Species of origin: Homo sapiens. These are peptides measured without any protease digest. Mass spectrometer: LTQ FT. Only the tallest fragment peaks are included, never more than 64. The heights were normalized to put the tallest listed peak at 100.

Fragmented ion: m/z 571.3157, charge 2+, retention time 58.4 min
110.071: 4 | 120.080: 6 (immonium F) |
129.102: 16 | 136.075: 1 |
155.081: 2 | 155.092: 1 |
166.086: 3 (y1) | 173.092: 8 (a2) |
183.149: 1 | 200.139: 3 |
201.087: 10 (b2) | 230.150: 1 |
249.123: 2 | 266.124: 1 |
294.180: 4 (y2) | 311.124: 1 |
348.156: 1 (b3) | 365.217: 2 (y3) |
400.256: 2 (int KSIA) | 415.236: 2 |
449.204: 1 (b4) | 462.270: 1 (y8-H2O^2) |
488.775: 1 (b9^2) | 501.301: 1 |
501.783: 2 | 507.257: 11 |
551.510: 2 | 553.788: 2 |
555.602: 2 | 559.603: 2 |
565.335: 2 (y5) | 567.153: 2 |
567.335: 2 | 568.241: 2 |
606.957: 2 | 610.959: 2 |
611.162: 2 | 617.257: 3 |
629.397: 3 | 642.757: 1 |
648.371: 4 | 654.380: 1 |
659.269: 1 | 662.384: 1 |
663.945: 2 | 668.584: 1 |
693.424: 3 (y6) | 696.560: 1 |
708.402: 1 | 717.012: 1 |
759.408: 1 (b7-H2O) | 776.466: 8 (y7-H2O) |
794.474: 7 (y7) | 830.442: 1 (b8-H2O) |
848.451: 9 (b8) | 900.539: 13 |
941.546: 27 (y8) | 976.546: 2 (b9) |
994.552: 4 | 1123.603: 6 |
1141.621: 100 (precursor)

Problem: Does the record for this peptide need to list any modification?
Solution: No modification to report.

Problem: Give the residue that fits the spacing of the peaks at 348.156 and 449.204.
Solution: The distance between the peaks is 101.048, which fits the residue mass of threonine (T), 101.048.

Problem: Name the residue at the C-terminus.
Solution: Phenylalanine, i.e. F.

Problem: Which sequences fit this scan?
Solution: AEFTKSIAKF (very strong)

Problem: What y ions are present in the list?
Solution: y1, y2, y3, y5, y6, y7 and y8.

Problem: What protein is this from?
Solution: Signal peptidase complex subunit 2 (SPCS2, Q15005), residues 187 to 196.

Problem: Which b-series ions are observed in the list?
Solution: b2, b3, b4, b8 and b9.